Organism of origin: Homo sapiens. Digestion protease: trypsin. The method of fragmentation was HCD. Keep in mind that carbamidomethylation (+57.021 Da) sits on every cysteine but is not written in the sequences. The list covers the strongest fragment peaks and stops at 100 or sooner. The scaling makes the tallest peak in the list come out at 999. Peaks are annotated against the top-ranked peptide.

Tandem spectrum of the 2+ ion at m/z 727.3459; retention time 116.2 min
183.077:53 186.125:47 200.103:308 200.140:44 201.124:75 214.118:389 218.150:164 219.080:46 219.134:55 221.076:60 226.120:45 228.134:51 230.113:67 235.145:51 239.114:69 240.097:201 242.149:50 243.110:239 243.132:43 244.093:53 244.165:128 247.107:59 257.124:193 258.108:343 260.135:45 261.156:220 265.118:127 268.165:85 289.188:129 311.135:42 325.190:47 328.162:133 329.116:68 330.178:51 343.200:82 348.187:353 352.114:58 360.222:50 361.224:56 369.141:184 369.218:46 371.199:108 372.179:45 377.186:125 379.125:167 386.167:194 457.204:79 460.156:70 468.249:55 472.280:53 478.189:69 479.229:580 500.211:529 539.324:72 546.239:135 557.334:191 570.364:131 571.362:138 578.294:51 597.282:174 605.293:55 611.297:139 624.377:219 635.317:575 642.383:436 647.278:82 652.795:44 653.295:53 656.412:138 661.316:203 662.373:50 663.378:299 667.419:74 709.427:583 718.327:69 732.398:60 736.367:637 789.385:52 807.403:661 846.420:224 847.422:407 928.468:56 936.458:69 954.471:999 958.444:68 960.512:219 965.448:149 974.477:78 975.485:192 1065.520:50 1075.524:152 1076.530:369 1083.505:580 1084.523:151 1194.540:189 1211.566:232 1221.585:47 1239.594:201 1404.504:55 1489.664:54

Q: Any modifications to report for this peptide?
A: Yes, as follows: carbamylation on the N-terminus.

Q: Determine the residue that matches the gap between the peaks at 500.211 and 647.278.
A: Gap: 147.067 | Match: phenylalanine (F) | Residue mass: 147.068

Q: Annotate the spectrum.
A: 954.471 is y9, 807.403 is y8, 736.367 is y7, 479.229 is y4, 1083.505 is y10, 635.317 is y6, 500.211 is b4, 348.187 is y3, 258.108 is int(QE), 243.110 is b2, 1211.566 is y11, 261.156 is y2, 661.316 is y12-H2O^2, 240.097 is int(QE-H2O), 386.167 is int(QQE), 257.124 is int(QQ), 1194.540 is y11-NH3, 597.282 is y11-H2O^2, 647.278 is b5, 936.458 is y9-H2O, 230.113 is int(ATG), 789.385 is y8-H2O, 330.178 is y3-H2O, 578.294 is y5, 219.080 is int(MS)

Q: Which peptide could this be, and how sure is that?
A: [+43.0058]-AQQEFATGVMSNK 99%